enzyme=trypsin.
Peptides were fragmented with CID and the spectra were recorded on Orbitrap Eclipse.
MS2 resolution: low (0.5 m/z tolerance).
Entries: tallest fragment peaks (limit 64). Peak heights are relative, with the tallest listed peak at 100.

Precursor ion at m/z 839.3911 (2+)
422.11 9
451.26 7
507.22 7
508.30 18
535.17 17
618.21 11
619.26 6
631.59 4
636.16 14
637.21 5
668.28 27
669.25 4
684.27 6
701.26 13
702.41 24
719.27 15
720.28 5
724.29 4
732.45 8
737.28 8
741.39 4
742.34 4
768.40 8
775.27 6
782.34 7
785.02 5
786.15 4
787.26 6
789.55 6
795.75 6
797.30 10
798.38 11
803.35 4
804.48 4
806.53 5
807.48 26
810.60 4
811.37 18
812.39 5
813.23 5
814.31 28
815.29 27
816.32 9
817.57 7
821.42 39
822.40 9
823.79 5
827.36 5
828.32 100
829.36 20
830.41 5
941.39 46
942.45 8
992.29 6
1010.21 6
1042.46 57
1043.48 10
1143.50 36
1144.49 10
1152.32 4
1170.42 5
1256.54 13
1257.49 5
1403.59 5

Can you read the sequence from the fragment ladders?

Given a precursor m/z of 839.3911 and a charge of 2+, the neutral mass equals 1676.768 Da.

y ions in order from the C-terminus, measured from water plus a proton (19.018):
y1 451.26: +432.24 = K(+304.21)
y2 508.30: +57.04 = G
y3 668.28: +159.98 = C(+57.02)
y4 828.32: +160.04 = C(+57.02)
y5 941.39: +113.07 = L/I
y6 1042.46: +101.07 = T
y7 1143.50: +101.04 = T
y8 1256.54: +113.04 = L/I
y9 1403.59: +147.05 = a gap consistent with F, or M(+15.99)
MH+ exceeds the last y ion by 274.18, corresponding to maybe C(+57.02) + N, or H + H; order not shown

Beginning at a proton (1.007), read the b ions from the N-terminus:
b? 422.11: +421.10 = a gap of unknown composition
b? 535.17: +113.06 = L/I
b? 636.16: +100.99 = T
b? 737.28: +101.12 = T
b? 1010.21: +272.93 = maybe C(+57.02) + L/I, or S + W; order not shown
b? 1170.42: +160.21 = C(+57.02)
From the last b ion to the whole peptide (MH+, less water): 489.34 = maybe G + K(+304.21); order not shown

These singly charged ions give only part of the sequence: <gap 274.18><gap 147.05>LTTLC[Carbamidomethyl]C[Carbamidomethyl]GK[TMTpro]. Leu and Ile weigh the same, so both are written L.

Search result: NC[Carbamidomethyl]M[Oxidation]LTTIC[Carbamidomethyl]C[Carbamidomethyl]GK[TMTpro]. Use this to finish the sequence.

The gap of 274.18 is NC[Carbamidomethyl], calculated 274.074.
The gap of 147.05 is M[Oxidation], calculated 147.035.
Total: 1676.768 Da calculated, 1676.768 Da from the precursor.

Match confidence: 99%
Explained peaks: y1 451.26 | y2 508.30 | y3 668.28 | y4 828.32 | y5 941.39 | y6 1042.46 | y7 1143.50 | y8 1256.54 | y9 1403.59 | y9²⁺ 702.41 | y10²⁺ 782.34 | b3 422.11 | b4 535.17 | b5 636.16 | b6 737.28 | b8 1010.21 | b9 1170.42 | y4-NH3 811.37 | b5-H2O 618.21 | b6-H2O 719.27 | b8-H2O 992.29 | b9-H2O 1152.32 | a4 507.22 | b5 isotope 637.21 | y3 isotope 669.25 | y4-NH3 isotope 812.39 | y4 isotope 829.36 | y5 isotope 942.45 | y6 isotope 1043.48 | y7 isotope 1144.49 | y8 isotope 1257.49